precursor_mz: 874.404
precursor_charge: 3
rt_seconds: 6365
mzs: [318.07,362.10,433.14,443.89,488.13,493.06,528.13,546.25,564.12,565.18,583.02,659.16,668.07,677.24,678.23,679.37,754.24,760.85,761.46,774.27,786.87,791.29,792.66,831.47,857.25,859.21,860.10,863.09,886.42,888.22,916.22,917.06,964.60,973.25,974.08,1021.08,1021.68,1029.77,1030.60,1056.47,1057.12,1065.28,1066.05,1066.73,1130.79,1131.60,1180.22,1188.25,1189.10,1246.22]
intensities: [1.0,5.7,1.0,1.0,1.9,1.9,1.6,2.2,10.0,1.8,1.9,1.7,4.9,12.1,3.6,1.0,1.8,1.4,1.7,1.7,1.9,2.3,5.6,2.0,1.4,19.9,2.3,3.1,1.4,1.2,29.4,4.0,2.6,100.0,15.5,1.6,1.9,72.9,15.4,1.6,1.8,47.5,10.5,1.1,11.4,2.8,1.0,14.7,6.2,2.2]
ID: DMDMAINNPVWGLYDAPWKNDR
ID confidence: confident, 99%
Mods: none
Backbone bonds with an ion: 8 of 21
Precursor neutral mass: 2620.190 Da
Order taken from the database: D1-M2, P9-W11, G12-R22
Identified fragments: y11 2+ (668.07), y14 2+ (859.21), y15 2+ (916.22), y16 2+ (973.25), y17 2+ (1029.77), y18 2+ (1065.28), y19 2+ (1130.79), y20 2+ (1188.25), y20 3+ (792.66), b3 (362.10), b5 (564.12), b6 (677.24), b7 (791.29), b5-H2O (546.25), b5 M+1 (565.18), b6 M+1 (678.23)

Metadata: Proteolytic enzyme: trypsin. Tandem mass spectra were obtained on LTQ Orbitrap by means of CID fragmentation. Fragments were measured at unit resolution, so match them within 0.5 m/z.